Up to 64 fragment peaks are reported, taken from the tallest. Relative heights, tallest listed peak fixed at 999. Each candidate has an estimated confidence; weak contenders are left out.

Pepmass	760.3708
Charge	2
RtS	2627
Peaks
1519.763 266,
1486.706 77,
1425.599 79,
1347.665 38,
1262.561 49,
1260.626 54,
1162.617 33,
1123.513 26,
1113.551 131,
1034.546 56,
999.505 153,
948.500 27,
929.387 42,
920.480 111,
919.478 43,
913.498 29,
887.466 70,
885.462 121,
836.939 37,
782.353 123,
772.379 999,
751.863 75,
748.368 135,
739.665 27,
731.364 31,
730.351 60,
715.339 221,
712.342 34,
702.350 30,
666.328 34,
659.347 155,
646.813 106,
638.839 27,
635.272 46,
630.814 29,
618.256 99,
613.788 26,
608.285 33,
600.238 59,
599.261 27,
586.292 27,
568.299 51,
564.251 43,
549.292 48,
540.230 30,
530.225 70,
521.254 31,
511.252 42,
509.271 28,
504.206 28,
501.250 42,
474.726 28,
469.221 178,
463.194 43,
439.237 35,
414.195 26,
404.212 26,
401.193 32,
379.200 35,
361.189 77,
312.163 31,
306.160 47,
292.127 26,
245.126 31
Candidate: ATSFNNIGFVYMR
Match confidence: 99%
Modified residues: none
Molecular formula: C69H102N18O19S
Monoisotopic mass: 1518.7289 Da
Source protein: histidine kinase (Fjoh_0793, A5FLT9)
Protein positions: 225-237
Measured neutral mass: 1518.727 Da
Order taken from the database: A1-T2, G8-F9, M12-R13
Interpreted peaks: 306.160 y2; 463.194 SFNN internal; 469.221 y3; 504.206 b5-NH3; 568.299 y4; 618.256 b6-NH3; 630.814 y10²⁺; 635.272 b6; 730.351 b7-H2O; 748.368 b7; 751.863 prec-NH3²⁺; 772.379 y6; 885.462 y7; 999.505 y8; 1113.551 y9; 1260.626 y10; 1347.665 y11

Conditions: Source species: Flavobacterium johnsoniae. The proteins had been digested by trypsin. Instrument of acquisition: timsTOF Pro.